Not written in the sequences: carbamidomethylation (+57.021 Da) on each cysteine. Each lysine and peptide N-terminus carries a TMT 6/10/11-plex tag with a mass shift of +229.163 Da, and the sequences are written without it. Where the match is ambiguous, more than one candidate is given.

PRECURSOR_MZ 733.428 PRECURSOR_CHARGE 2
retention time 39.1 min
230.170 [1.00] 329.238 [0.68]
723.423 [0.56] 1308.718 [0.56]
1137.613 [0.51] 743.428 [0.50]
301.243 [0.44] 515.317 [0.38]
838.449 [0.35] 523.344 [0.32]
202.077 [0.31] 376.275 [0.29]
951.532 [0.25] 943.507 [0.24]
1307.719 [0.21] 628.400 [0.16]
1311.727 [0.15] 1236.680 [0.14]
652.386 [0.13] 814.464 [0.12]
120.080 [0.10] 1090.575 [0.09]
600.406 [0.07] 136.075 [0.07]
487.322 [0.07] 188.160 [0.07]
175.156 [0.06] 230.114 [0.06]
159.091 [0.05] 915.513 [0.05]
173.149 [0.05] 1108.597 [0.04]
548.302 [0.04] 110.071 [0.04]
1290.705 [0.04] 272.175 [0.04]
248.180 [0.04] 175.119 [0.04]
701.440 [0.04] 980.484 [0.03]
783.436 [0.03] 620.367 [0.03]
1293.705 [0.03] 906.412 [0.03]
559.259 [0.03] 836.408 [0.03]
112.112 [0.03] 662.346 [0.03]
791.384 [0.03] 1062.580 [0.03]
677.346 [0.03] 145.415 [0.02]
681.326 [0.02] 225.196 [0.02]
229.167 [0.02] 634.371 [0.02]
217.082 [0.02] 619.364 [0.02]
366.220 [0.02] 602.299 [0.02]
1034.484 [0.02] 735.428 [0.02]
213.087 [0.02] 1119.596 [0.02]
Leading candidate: VWIDAEFK
Confidence: 0.99
Modifications: only the fixed ones
Molecular formula: C65[13C]8H110N12[15N]2O17
Calculated monoisotopic mass: 1464.8382 Da
Intensity explained: 72%
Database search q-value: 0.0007
Fragment matches:
230.170 [1.00] [whole tag] 329.238 [0.68] [b_1]
723.423 [0.56] [y_4] 1308.718 [0.56] [?]
1137.613 [0.51] [y_7] 743.428 [0.50] [b_4]
301.243 [0.44] [a_1] 515.317 [0.38] [b_2]
838.449 [0.35] [y_5] 523.344 [0.32] [y_2]
202.077 [0.31] [?] 376.275 [0.29] [y_1]
951.532 [0.25] [y_6] 943.507 [0.24] [b_6]
1307.719 [0.21] [?] 628.400 [0.16] [b_3]
1311.727 [0.15] [?] 1236.680 [0.14] [?]
652.386 [0.13] [y_3] 814.464 [0.12] [b_5]
120.080 [0.10] [imm(F)] 1090.575 [0.09] [b_7]
600.406 [0.07] [a_3] 136.075 [0.07] [?]
487.322 [0.07] [a_2] 188.160 [0.07] [?]
175.156 [0.06] [?] 230.114 [0.06] [?]
159.091 [0.05] [imm(W)] 915.513 [0.05] [a_6]
173.149 [0.05] [?] 1108.597 [0.04] [?]
548.302 [0.04] [?] 110.071 [0.04] [?]
1290.705 [0.04] [?] 272.175 [0.04] [?]
248.180 [0.04] [?] 175.119 [0.04] [?]
701.440 [0.04] [?] 980.484 [0.03] [?]
783.436 [0.03] [?] 620.367 [0.03] [?]
1293.705 [0.03] [?] 906.412 [0.03] [?]
559.259 [0.03] [?] 836.408 [0.03] [?]
112.112 [0.03] [?] 662.346 [0.03] [?]
791.384 [0.03] [?] 1062.580 [0.03] [a_7]
677.346 [0.03] [?] 145.415 [0.02] [?]
681.326 [0.02] [?] 225.196 [0.02] [?]
229.167 [0.02] [?] 634.371 [0.02] [y_3-H2O]
217.082 [0.02] [?] 619.364 [0.02] [?]
366.220 [0.02] [?] 602.299 [0.02] [?]
1034.484 [0.02] [?] 735.428 [0.02] [?]
213.087 [0.02] [?] 1119.596 [0.02] [y_7-H2O]

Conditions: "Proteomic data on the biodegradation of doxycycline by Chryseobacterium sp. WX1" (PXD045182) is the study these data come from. The biological source of the sample is Chryseobacterium sp. P567. Conditions of this sample: strain: WX1; material: cells; time: 24 h; medium: doxycycline degradation medium. Peptides were generated by digestion with trypsin. Instrument: Orbitrap Exploris 480 (fragmentation by HCD).